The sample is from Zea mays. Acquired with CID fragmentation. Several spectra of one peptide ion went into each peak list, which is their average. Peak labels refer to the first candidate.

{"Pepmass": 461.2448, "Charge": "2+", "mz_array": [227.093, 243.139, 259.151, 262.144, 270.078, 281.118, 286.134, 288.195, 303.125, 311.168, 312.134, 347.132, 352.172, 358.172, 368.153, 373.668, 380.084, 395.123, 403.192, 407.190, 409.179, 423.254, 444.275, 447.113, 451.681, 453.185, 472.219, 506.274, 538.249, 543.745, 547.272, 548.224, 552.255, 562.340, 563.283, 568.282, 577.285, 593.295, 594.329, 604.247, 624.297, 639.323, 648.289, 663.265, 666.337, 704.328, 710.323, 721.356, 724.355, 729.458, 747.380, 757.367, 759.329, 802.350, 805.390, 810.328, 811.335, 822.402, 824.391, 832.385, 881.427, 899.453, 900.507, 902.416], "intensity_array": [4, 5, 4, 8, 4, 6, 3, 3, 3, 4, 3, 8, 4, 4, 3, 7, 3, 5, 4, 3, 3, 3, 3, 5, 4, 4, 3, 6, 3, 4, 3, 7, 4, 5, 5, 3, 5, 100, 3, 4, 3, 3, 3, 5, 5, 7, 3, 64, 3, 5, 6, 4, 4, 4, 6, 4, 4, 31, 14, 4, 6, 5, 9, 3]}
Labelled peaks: 262.144 y2+, 506.274 y4+, 593.295 y5+, 721.356 y6+, 822.402 y7+, 547.272 b5+, 747.380 b7+, 704.328 y6-NH3+, 352.172 y6-H2O++, 805.390 y7-NH3+, 403.192 y7-NH3++, 311.168 b3-H2O+, 347.132 internal QSM
ID: VTQSMLSR, 99%
Modified residues: none; Elemental formula: C37H68N12O13S; Theoretical neutral mass: 920.4750 Da; Share of listed intensity explained: 53%; Stretches of unproven order: none